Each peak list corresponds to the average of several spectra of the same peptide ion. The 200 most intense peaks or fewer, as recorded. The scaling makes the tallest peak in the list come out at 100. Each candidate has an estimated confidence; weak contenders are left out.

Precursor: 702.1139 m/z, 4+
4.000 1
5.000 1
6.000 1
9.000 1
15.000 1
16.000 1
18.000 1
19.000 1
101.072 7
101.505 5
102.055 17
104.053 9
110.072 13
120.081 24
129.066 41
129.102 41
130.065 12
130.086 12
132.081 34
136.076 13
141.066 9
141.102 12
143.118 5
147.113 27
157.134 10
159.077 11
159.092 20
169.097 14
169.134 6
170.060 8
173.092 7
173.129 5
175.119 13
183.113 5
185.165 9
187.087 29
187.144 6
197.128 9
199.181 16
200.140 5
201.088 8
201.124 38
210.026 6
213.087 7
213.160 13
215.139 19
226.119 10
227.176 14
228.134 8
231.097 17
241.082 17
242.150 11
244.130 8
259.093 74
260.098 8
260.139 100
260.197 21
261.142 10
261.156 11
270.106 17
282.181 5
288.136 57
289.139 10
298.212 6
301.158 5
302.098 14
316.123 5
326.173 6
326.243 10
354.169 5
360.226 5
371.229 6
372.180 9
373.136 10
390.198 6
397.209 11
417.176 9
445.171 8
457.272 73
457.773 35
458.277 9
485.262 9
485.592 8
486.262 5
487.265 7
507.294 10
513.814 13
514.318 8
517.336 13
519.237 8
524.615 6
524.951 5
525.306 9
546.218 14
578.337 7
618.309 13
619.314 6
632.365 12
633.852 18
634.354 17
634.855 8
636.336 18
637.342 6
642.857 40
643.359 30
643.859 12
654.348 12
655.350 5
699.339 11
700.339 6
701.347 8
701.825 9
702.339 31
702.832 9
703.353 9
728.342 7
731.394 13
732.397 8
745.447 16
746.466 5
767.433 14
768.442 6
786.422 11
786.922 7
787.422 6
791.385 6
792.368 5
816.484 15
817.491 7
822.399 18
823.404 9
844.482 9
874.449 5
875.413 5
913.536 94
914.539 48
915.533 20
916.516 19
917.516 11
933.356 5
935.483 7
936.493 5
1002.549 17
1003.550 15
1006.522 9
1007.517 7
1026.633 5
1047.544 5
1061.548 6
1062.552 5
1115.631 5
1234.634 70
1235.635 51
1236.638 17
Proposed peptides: {"EQNALEGMLDTLKKDIALGEEFVNK": "fairly confident, 90%"}
Chemical formula: C122H201N31O42S | Source protein: Malate dehydrogenase (mdh, P61889) | Location: 288-312 | Order not fixed by the main ion series: E1-K14, D15-I16, G19-E20
Peak labels:
mz,ion
1234.634,y11
1235.635,y11 isotope
129.102,y1-H2O
147.113,y1
120.081,imm. F
822.399,y7
636.336,y5
1236.638,y11 2nd isotope
241.082,b2-NH3
102.055,a1
130.086,y1-NH3
261.156,y2
507.294,y4
823.404,y7 isotope
1006.522,y9
104.053,imm. M
244.130,y2-NH3
1007.517,y9 isotope
935.483,y8
101.072,imm. Q
637.342,y5 isotope
524.615,b14^3+
524.951,b14^3+ isotope
360.226,y3
936.493,y8 isotope

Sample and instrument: The sample originates from Escherichia coli. Fragmentation mode: HCD.